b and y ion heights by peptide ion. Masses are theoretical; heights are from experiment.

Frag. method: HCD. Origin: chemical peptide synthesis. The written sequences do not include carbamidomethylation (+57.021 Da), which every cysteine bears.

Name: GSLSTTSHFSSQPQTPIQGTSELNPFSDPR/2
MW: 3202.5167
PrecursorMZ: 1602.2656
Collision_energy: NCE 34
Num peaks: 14
175.119 123 y1
272.172 999 y2
718.352 57 y6
771.363 43 b8
832.395 30 y7
918.432 57 b9
945.479 27 y8
1005.464 24 b10
1092.496 27 b11
1220.554 87 b12
1319.623 31 y12
1447.681 23 y13
1657.818 29 y15
1983.977 26 y18

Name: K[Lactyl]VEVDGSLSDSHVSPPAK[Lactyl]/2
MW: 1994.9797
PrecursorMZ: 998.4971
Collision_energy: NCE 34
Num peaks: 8
110.071 57 immonium H
300.192 481 b2
387.224 844 y3
805.389 310 b15 2+
1296.643 416 y12
1512.718 216 b14
1609.770 999 b15
1696.802 721 y16

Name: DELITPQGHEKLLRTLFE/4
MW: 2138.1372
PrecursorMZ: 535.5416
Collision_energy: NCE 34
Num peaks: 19
148.060 440 y1
245.077 999 b2
295.129 120 y2
358.161 210 b3
471.245 20 b4
510.316 10 y8 2+
523.291 579 y13 3+
556.974 230 y14 3+
632.363 10 y16 3+
643.367 30 y10 2+
665.362 50 y5
671.878 130 y11 2+
735.907 80 y12 2+
778.446 60 y6
784.433 909 y13 2+
834.957 529 y14 2+
891.530 90 y7
1019.625 20 y8
1148.667 20 y9

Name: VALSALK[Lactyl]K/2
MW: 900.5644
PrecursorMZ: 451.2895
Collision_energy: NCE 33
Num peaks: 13
147.113 116 y1
171.113 817 b2
284.197 47 b3
309.695 17 y5 2+
347.229 805 y2
366.237 18 y6 2+
371.229 25 b4
442.266 18 b5
460.313 296 y3
531.350 355 y4
618.382 999 y5
731.466 658 y6
802.503 444 y7

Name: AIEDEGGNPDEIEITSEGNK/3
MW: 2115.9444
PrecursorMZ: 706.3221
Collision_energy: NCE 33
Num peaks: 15
147.113 477 y1
185.128 439 b2
261.156 275 y2
318.177 356 y3
447.220 124 y4
534.252 550 y5
635.299 999 y6
666.320 156 y12 2+
748.384 643 y7
786.326 220 b8
877.426 875 y8
990.510 416 y9
1119.553 150 y10
1127.449 287 b11
1234.580 127 y11

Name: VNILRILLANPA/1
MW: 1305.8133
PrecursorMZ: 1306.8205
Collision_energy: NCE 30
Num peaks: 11
187.108 130 y2
327.203 360 b3
440.287 270 b4
596.388 559 b5
709.472 190 b6
822.556 160 b7
867.541 160 y8
935.640 190 b8
980.625 240 y9
1006.677 360 b9
1120.720 999 b10

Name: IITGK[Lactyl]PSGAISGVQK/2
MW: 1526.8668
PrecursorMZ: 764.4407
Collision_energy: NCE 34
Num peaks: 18
147.113 84 y1
227.175 144 b2
275.171 37 y2
328.223 36 b3
374.240 16 y3
385.245 13 b4
431.261 54 y4
518.293 137 y5
572.322 16 y11 2+
585.361 40 b5
631.377 59 y6
702.414 21 y7
759.436 66 y8
846.468 56 y9
943.521 999 y10
1143.637 32 y11
1200.658 80 y12
1301.706 156 y13

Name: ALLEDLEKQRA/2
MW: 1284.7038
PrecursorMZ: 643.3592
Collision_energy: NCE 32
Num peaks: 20
185.128 576 b2
246.156 85 y2
298.213 203 b3
372.722 51 y6 2+
374.215 169 y3
427.255 51 b4
430.235 169 y7 2+
494.757 305 y8 2+
502.310 322 y4
542.282 119 b5
551.299 999 y9 2+
598.835 102 b10 2+
607.841 423 y10 2+
631.352 390 y5
655.366 34 b6
744.436 423 y6
784.409 17 b7
859.463 677 y7
988.506 863 y8
1101.590 576 y9

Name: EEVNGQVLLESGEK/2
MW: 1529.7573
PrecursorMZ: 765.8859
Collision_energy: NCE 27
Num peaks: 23
147.113 70 y1
259.092 719 b2
276.155 20 y2
333.177 110 y3
358.161 140 b3
420.209 420 y4
472.204 50 b4
501.777 10 y9 2+
529.225 60 b5
549.251 460 y5
587.309 20 y11 2+
636.843 80 y12 2+
657.284 40 b6
662.336 629 y6
756.352 60 b7
775.420 999 y7
869.436 20 b8
874.488 759 y8
982.520 10 b9
1002.547 190 y9
1059.568 759 y10
1173.611 899 y11
1272.679 300 y12

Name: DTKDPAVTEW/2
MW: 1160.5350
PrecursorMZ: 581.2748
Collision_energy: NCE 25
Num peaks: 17
205.097 999 y1
217.082 60 b2
314.650 20 b6 2+
334.140 130 y2
345.177 30 b3
364.185 30 b7 2+
414.709 90 b8 2+
435.187 240 y3
460.204 170 b4
479.230 40 b9 2+
557.257 20 b5
628.294 200 b6
702.346 60 y6
727.362 829 b7
828.410 390 b8
945.468 110 y8
957.452 849 b9